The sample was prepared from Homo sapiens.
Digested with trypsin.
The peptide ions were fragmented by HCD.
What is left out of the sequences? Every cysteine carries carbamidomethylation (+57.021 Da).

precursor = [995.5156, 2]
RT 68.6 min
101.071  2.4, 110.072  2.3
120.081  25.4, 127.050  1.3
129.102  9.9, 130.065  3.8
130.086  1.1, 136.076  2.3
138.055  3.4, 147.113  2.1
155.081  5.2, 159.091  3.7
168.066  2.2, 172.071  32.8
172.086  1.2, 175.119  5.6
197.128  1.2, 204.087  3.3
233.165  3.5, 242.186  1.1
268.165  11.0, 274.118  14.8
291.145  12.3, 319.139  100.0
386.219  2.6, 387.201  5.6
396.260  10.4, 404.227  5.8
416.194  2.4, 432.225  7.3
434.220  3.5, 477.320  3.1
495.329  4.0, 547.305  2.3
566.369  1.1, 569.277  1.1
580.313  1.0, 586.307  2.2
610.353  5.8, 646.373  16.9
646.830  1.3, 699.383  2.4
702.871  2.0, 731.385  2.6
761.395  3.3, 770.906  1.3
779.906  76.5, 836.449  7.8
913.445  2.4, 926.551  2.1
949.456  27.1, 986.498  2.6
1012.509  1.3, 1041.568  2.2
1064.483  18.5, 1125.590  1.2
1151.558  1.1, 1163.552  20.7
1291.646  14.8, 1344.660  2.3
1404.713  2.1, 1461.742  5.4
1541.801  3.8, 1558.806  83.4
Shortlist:
1) GNFIPGLKVDGMDVLCVR	0.99
PTMs: only the fixed ones | Precursor mass error: -0.5 ppm | Intensity explained: 85% | Backbone bonds with an ion: 14 of 17 | Protein: Pyruvate dehydrogenase E1 component subunit alpha, testis-specific form, mitochondrial (PDHA2, P29803) | Residues: 244-261 | Species: Homo sapiens | Residues the ladder does not order: G1-N2, G11-M12, C16-V17
Peak identities:
101.071  2.4 <?>, 110.072  2.3 <?>
120.081  25.4 <Imm-F>, 127.050  1.3 <?>
129.102  9.9 <?>, 130.065  3.8 <?>
130.086  1.1 <?>, 136.076  2.3 <?>
138.055  3.4 <?>, 147.113  2.1 <?>
155.081  5.2 <internal PG>, 159.091  3.7 <?>
168.066  2.2 <?>, 172.071  32.8 <b2>
172.086  1.2 <?>, 175.119  5.6 <y1>
197.128  1.2 <?>, 204.087  3.3 <?>
233.165  3.5 <?>, 242.186  1.1 <internal LK>
268.165  11.0 <internal IPG>, 274.118  14.8 <?>
291.145  12.3 <a3>, 319.139  100.0 <b3>
386.219  2.6 <?>, 387.201  5.6 <?>
396.260  10.4 <internal PGLK>, 404.227  5.8 <a4>
416.194  2.4 <?>, 432.225  7.3 <b4>
434.220  3.5 <y3>, 477.320  3.1 <?>
495.329  4.0 <internal PGLKV>, 547.305  2.3 <y4>
566.369  1.1 <?>, 569.277  1.1 <b6-NH3>
580.313  1.0 <?>, 586.307  2.2 <?>
610.353  5.8 <internal PGLKVD>, 646.373  16.9 <y5>
646.830  1.3 <?>, 699.383  2.4 <b7>
702.871  2.0 <y12^2>, 731.385  2.6 <y13^2>
761.395  3.3 <y6>, 770.906  1.3 <y14-H2O^2>
779.906  76.5 <y14^2>, 836.449  7.8 <y15^2>
913.445  2.4 <?>, 926.551  2.1 <b9>
949.456  27.1 <y8>, 986.498  2.6 <parent-H2O^2>
1012.509  1.3 <?>, 1041.568  2.2 <b10>
1064.483  18.5 <y9>, 1125.590  1.2 <?>
1151.558  1.1 <?>, 1163.552  20.7 <y10>
1291.646  14.8 <y11>, 1344.660  2.3 <b13>
1404.713  2.1 <?>, 1461.742  5.4 <y13>
1541.801  3.8 <?>, 1558.806  83.4 <y14>